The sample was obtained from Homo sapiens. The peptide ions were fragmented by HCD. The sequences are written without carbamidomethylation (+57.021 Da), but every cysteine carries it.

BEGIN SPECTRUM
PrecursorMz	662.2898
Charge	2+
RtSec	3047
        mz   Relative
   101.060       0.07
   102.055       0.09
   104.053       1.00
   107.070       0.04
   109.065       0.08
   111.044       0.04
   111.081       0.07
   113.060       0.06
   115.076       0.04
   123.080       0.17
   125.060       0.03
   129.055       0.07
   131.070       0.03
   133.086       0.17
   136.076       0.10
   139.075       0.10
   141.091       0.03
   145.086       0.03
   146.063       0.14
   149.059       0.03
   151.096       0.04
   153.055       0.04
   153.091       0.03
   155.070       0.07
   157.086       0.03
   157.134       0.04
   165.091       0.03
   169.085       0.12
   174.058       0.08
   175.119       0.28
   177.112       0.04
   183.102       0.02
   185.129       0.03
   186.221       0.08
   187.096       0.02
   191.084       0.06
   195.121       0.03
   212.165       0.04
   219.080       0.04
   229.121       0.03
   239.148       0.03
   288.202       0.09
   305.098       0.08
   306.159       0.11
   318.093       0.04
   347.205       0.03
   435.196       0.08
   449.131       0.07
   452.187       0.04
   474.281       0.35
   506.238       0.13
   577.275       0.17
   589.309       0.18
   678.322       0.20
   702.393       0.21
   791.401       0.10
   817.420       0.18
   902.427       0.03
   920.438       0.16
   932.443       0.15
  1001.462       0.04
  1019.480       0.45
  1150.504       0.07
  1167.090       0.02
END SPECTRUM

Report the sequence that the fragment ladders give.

The precursor ion at m/z 662.2898 carries charge 2+, so its neutral mass is 1322.565 Da.

y-ion ladder, read starting at the C-terminus, from H2O plus a proton (19.018):
y1 175.119: +156.101 = R
y2 288.202: +113.083 = L/I
y3 474.281: +186.079 = W
y4 589.309: +115.028 = D
y5 702.393: +113.084 = L/I
y6 817.420: +115.027 = D
y7 932.443: +115.023 = D
y8 1019.480: +87.037 = S
Subtracting the last y ion from MH+: 304.09 = a gap, not read here

With a proton (1.007) as the starting point, the b ladder from the N-terminus reads:
b1 174.058: +173.051 = M with the terminal +42.01
b2 305.098: +131.040 = M

The matching peptide is [Acetyl]-MMSDDIDWLR; 1322.564 Da is its calculated mass. Caveat: nothing in these steps tells L from I.

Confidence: firm
Peak assignments: imm(M) (104.05); y8 (1019.48); y3 (474.28); y1 (175.12); y5 (702.39); y4 (589.31); y6 (817.42); y7 (932.44); a1 (146.06); y2 (288.20); b1 (174.06); b2 (305.10); internal MSDD (449.13); internal MS-28 (191.08); internal SDD (318.09); internal MS (219.08); y8-18 (1001.46)